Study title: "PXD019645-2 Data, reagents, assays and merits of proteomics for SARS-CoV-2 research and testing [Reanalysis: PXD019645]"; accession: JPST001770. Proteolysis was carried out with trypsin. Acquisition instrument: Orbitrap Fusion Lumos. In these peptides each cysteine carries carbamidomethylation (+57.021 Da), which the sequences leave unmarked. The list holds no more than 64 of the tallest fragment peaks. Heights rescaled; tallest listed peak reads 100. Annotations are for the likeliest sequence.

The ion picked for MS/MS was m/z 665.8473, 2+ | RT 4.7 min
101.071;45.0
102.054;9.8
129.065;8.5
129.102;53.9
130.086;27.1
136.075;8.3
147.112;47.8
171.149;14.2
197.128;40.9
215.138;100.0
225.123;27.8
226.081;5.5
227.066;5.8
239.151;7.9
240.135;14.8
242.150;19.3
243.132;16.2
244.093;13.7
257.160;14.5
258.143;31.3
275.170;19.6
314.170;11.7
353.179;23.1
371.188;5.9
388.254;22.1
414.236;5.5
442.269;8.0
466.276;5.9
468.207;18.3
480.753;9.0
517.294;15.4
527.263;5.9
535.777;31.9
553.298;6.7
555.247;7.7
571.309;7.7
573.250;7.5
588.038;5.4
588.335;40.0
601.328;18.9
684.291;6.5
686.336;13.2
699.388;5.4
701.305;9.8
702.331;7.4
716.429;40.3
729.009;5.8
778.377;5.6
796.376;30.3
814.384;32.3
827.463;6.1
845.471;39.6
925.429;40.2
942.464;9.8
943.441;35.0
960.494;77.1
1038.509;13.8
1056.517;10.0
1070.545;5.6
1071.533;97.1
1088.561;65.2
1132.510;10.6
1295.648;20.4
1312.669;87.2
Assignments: a2+ (215.138) | y9-NH3+ (1071.533) | y8+ (960.494) | y9+ (1088.561) | y1-H2O+ (129.102) | y1+ (147.112) | immonium Q (101.071) | y6+ (716.429) | b8-H2O+ (925.429) | y5+ (588.335) | y7+ (845.471) | b8+ (943.441) | b7+ (814.384) | y9-H2O++ (535.777) | y2-NH3+ (258.143) | b7-H2O+ (796.376) | b2-H2O+ (225.123) | y1-NH3+ (130.086) | b3-H2O+ (353.179) | y3+ (388.254) | y2+ (275.170) | internal LQ (242.150) | y10++ (601.328) | b4-H2O+ (468.207) | b2+ (243.132) | y4+ (517.294) | y2-H2O+ (257.160) | b9-H2O+ (1038.509) | internal QD (244.093) | internal AEL (314.170) | b9+ (1056.517) | a1+ (102.054) | y8++ (480.753) | y5-NH3+ (571.309) | y7-H2O+ (827.463) | b3+ (371.188) | y9-H2O+ (1070.545) | y7-H2O++ (414.236)
ID: ELQDEKAELQK
Probability: 99%
Not ruled out: nothing close
PTMs: none; Chemical formula: C56H95N15O22; Precursor error: +1.8 ppm